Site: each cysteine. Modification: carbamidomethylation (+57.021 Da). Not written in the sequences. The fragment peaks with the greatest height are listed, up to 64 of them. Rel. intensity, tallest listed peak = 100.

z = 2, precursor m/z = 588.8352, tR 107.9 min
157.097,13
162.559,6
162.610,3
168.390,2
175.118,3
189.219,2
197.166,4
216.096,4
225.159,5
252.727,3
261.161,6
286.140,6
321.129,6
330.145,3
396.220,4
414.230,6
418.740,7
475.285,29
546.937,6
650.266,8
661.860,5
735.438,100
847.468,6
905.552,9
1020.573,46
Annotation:
- 157.097: b2
- 216.096: internal-SQ
- 261.161: internal-IF
- 286.140: internal-DGI
- 475.285: y4
- 735.438: y6
- 905.552: y8
- 1020.573: y9
Leading candidate: GVDGIFLSQLK (very likely)
Modified residues: none; Molecular formula: C54H89N13O16; Error: +0.7 ppm; Bonds covered: 4 of 10; Protein match: 4F2 cell-surface antigen heavy chain (LOC113105629, A0A6P6PPC3); Precursor neutral mass: 1175.656 Da

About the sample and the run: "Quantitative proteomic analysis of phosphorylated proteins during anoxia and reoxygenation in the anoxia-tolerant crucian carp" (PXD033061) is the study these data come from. The sample derives from Carassius carassius. Sample conditions: material: brain; extract: phosphopeptides (TiO2 enrichment). Peptides were generated by digestion with trypsin. The data come from Q Exactive.